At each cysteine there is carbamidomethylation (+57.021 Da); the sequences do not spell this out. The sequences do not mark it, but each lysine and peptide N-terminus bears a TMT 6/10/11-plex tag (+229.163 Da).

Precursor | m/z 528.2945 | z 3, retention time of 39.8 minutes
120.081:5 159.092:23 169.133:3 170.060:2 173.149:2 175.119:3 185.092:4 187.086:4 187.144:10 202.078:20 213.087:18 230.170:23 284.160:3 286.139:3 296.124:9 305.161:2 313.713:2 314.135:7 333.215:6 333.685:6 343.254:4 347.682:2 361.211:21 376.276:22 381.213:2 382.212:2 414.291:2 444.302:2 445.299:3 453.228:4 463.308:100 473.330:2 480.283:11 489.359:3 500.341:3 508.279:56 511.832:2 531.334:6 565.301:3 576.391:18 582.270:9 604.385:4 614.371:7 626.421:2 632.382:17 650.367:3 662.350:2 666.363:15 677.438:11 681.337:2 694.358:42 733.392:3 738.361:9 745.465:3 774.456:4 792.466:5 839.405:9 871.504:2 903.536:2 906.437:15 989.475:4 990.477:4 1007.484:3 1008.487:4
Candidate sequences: {"MFWPDTISK": "very high"}
Modified residues: only the fixed ones; Calculated mass: 1581.8631 Da; Precursor mass error: -0.9 ppm; Matched intensity: 71%; Cleavages seen: 8 of 8; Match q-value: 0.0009; Neutral mass: 1581.862 Da; Order not fixed by the main ion series: none
Peak annotations:
120.081 5 F immonium
159.092 23 W immonium
169.133 3 unassigned
170.060 2 unassigned
173.149 2 unassigned
175.119 3 unassigned
185.092 4 int PD-CO
187.086 4 unassigned
187.144 10 unassigned
202.078 20 unassigned
213.087 18 int PD
230.170 23 tag ion
284.160 3 unassigned
286.139 3 unassigned
296.124 9 int PDT-H2O
305.161 2 unassigned
313.713 2 unassigned
314.135 7 int PDT
333.215 6 a1
333.685 6 unassigned
343.254 4 unassigned
347.682 2 unassigned
361.211 21 b1
376.276 22 y1
381.213 2 unassigned
382.212 2 unassigned
414.291 2 unassigned
444.302 2 unassigned
445.299 3 y2-H2O
453.228 4 unassigned
463.308 100 y2
473.330 2 unassigned
480.283 11 a2
489.359 3 unassigned
500.341 3 unassigned
508.279 56 b2
511.832 2 unassigned
531.334 6 unassigned
565.301 3 unassigned
576.391 18 y3
582.270 9 unassigned
604.385 4 unassigned
614.371 7 unassigned
626.421 2 unassigned
632.382 17 unassigned
650.367 3 unassigned
662.350 2 unassigned
666.363 15 a3
677.438 11 y4
681.337 2 unassigned
694.358 42 b3
733.392 3 unassigned
738.361 9 unassigned
745.465 3 unassigned
774.456 4 y5-H2O
792.466 5 y5
839.405 9 unassigned
871.504 2 y6-H2O
903.536 2 unassigned
906.437 15 b5
989.475 4 b6-H2O
990.477 4 b6-H2O iso1
1007.484 3 b6
1008.487 4 unassigned
Probably mixed in: LTSTITGVEMFR, charge 3, m/z 528.63; its peaks: y1 175.119, b2 444.302, y3 453.228, b3 531.334, y4 582.270, b4 632.382, y5 681.337, y6 738.361, b5 745.465, y7 839.405, b7 903.536

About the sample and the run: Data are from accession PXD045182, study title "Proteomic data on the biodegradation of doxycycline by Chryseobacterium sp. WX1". Sampled organism(s): Chryseobacterium sp. P567. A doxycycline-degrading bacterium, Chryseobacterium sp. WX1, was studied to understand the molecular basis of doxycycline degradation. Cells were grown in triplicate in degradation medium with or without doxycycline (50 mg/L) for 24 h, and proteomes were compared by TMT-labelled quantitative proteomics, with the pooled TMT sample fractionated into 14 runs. Recorded for this sample: strain: WX1; material: cells; time: 24 h; medium: doxycycline degradation medium. Enzymatic digestion was performed using trypsin. Measured on Orbitrap Exploris 480 (HCD).